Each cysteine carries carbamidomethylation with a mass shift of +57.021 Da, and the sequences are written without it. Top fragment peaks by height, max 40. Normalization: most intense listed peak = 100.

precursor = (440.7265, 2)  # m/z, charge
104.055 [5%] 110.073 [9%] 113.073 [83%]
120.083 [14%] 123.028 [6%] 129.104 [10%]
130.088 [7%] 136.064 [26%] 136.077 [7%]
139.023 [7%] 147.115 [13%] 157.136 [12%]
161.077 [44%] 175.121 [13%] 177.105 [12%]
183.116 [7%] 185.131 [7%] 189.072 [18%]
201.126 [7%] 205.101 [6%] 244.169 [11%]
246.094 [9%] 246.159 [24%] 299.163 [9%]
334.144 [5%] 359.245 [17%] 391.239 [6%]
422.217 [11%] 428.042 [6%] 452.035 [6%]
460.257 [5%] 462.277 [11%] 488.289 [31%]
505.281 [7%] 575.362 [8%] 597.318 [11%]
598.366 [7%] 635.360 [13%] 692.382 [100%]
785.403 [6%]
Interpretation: GMGFEIAR (prob. 99%)
Modified residues: none; Calculated mass: 879.4273 Da; Matched intensity: 53%; Protein: Aminotransferase (CKN69_07995, A0A7Z8G448); Residues: 309-316; Taxon: Carnobacterium divergens; Precursor neutral mass: 879.438 Da
Matched peaks: 104.055 [immonium M] | 120.083 [immonium F] | 157.136 [internal IA-28] | 161.077 [a2] | 175.121 [y1] | 177.105 [internal GF-28] | 185.131 [internal IA] | 189.072 [b2] | 205.101 [internal GF] | 246.094 [b3] | 246.159 [y2] | 334.144 [internal GFE] | 359.245 [y3] | 488.289 [y4] | 635.360 [y5] | 692.382 [y6]

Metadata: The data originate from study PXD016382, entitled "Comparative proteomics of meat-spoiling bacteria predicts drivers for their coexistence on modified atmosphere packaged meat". Recorded for this sample: material: bacterial cells; medium: meat simulation medium; time: exponential growth phase. Digested with trypsin. Which instrument and fragmentation? Q Exactive HF-X and HCD.